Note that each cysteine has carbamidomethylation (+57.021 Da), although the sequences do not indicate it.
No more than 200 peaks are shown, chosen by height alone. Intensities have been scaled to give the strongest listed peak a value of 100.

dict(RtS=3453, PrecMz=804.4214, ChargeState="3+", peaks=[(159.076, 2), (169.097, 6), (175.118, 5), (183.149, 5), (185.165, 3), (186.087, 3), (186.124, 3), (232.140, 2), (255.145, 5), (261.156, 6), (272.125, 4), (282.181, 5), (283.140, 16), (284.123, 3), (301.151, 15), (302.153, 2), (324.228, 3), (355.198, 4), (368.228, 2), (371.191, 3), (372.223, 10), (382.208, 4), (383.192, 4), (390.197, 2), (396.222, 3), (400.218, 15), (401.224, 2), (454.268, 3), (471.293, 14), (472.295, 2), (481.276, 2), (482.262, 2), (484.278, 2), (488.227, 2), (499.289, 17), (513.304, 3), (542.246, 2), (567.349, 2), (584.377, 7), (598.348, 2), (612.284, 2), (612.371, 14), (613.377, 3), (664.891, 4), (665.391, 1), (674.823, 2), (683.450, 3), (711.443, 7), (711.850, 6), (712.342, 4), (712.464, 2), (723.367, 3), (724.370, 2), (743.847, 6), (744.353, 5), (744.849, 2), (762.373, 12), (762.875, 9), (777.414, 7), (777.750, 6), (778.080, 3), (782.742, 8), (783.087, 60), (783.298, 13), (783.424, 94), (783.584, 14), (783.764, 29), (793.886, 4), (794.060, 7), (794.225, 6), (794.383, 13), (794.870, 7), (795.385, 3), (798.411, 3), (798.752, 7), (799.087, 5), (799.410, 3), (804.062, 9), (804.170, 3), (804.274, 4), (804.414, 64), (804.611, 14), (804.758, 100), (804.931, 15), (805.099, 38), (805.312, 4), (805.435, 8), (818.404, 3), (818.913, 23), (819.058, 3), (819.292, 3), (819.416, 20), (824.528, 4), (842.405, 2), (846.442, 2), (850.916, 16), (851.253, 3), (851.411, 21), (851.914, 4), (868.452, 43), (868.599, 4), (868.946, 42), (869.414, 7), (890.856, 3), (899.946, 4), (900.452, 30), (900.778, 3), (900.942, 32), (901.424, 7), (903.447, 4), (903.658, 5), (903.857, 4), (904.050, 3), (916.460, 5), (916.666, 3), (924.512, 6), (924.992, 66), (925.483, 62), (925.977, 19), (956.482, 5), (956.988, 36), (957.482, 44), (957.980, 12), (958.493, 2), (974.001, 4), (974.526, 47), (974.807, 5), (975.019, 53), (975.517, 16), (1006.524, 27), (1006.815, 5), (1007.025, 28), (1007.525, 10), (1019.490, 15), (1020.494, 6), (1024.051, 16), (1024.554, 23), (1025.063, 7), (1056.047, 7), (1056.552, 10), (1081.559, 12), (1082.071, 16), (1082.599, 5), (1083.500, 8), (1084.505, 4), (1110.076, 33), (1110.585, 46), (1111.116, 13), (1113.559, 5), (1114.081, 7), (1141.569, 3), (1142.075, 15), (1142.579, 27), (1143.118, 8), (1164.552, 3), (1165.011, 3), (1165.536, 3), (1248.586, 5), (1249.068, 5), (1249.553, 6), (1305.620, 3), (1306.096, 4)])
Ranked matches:
- KGDVVIVLTGW(kyn)RP(ox)GSGFTNTMR: 0.60
- KGDVVIVLTGW(kyn)RPGSGFTNTM(ox)R: 0.25
Protein match: Pyruvate kinase PKM (Pkm, P52480) | Position in protein: 505-526
Explained peaks, taking the likeliest candidate: 169.097 [b2-NH3], 175.118 [y1], 186.124 [b2], 272.125 [internal-GDV], 283.140 [b3-H2O], 284.123 [b3-NH3], 301.151 [b3], 302.153 [b3 13C], 371.191 [internal-GDVV], 372.223 [a4], 382.208 [b4-H2O], 383.192 [b4-NH3], 400.218 [b4], 401.224 [b4 13C], 471.293 [a5], 472.295 [a5 13C], 481.276 [b5-H2O], 482.262 [b5-NH3], 499.289 [b5], 542.246 [y10^2], 584.377 [a6], 612.371 [b6], 613.377 [b6 13C], 664.891 [b12^2], 665.391 [b12^2 13C], 683.450 [a7], 711.443 [b7], 743.847 [y13^2], 744.353 [y13^2 13C], 744.849 [y13^2 13C2], 794.383 [y14^2], 798.411 [precursor-H2O^3], 798.752 [precursor-NH3^3], 799.087 [precursor-NH3^3 13C], 824.528 [b8], 842.405 [y15-NH3^2], 850.916 [y15^2], 851.411 [y15^2 13C], 851.914 [y15^2 13C2], 900.452 [y16^2], 956.988 [y17^2], 957.482 [y17^2 13C], 957.980 [y17^2 13C2], 1006.524 [y18^2], 1007.025 [y18^2 13C], 1007.525 [y18^2 13C2], 1056.047 [y19^2], 1056.552 [y19^2 13C], 1083.500 [y10], 1084.505 [y10 13C], 1110.076 [b21-H2O^2], 1110.585 [b21-H2O^2 13C], 1113.559 [y20^2], 1142.075 [y21^2], 1142.579 [y21^2 13C]

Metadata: Sample source (organism): Mus musculus. Sample details: material: tibialis anterior muscle (pooled); extract: diGly (K-ε-GG) ubiquitin remnant peptide enrichment. Proteins were cut into peptides with trypsin. Acquisition: HCD on Orbitrap Fusion Lumos.